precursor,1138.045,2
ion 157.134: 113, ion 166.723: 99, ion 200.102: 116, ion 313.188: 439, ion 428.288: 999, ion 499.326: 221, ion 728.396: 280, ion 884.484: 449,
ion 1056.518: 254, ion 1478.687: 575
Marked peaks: 157.134 -> a2, 200.102 -> internal QA, 313.188 -> b3, 428.288 -> y4, 499.326 -> y5, 728.396 -> y7, 884.484 -> y9, 1478.687 -> y15
ID: ALQAEGQVSSM(ox)TGDGVNDAPALK
Confidence in the match: highly likely
Bond coverage: 6 of 22
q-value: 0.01
Measured neutral mass: 2274.075 Da

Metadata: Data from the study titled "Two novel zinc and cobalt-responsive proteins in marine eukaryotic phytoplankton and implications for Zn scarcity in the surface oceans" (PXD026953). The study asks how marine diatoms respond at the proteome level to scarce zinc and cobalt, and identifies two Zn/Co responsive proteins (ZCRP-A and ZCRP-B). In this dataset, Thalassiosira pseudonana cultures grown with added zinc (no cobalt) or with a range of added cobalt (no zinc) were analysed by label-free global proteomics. The sample: organism: Thalassiosira pseudonana; strain: CCMP1335; material: whole cells; treatment: cobalt added (no zinc); time: log phase; medium: EDTA-buffered trace metal seawater medium. Protease: trypsin. What were the spectra measured on? Q Exactive.